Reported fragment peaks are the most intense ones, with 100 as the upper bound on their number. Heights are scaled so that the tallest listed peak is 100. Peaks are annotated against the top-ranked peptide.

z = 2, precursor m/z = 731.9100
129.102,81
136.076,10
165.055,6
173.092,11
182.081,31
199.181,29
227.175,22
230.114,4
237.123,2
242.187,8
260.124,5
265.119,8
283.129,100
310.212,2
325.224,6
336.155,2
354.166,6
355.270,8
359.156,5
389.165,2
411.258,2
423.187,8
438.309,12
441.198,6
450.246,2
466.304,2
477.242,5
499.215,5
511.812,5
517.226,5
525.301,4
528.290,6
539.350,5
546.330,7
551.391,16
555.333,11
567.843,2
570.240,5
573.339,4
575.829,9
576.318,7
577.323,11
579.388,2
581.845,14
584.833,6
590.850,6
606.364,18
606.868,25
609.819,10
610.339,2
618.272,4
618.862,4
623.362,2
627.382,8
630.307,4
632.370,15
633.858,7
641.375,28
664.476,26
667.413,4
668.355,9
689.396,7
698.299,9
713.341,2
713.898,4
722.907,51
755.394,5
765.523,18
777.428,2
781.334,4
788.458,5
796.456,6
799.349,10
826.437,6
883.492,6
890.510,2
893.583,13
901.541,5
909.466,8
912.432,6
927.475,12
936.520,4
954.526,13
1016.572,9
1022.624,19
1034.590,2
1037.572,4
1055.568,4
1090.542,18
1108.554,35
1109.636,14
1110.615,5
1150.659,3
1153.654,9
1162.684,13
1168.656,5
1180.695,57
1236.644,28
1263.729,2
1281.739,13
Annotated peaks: 182.081 y1+, 283.129 y2+, 354.166 y3+, 441.198 y4+, 570.240 y5+, 698.299 y6+, 799.349 y7+, 912.432 y8+, 1108.554 y10+, 1236.644 y11+, 227.175 b2+, 355.270 b3+, 551.391 b5+, 664.476 b6+, 765.523 b7+, 893.583 b8+, 1022.624 b9+, 511.812 b9++, 555.333 b10++, 1180.695 b11+, 590.850 b11++, 1281.739 b12+, 641.375 b12++, 265.119 y2-H2O+, 336.155 y3-H2O+, 423.187 y4-H2O+, 781.334 y7-H2O+, 1090.542 y10-H2O+, 609.819 y11-H2O++, 546.330 b10-H2O++, 1162.684 b11-H2O+, 581.845 b11-H2O++, 1263.729 b12-H2O+, 632.370 b12-H2O++, 199.181 a2+, 722.907 precursor-H2O++, 173.092 internal-AT, 230.114 internal-TQ, 242.187 internal-IK, 260.124 internal-SAT, 310.212 internal-PVL, 325.224 internal-KPV, 359.156 internal-TQE, 389.165 internal-ESAT, 411.258 internal-PVLT, 438.309 internal-IKPV, 136.076 imm Y
Proposed peptide: IIKPVLTQESATY
Certainty: 99%
Mods: none
Theoretical neutral mass: 1461.8079 Da
Error: -1.7 ppm
Matched intensity: 65%
Protein match: DNA replication licensing factor MCM3 (MCM3, P25205)
Protein positions: 577-589
Taxon: Homo sapiens
Observed mass: 1461.805 Da

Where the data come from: Species of origin: Homo sapiens. Fragmented by HCD.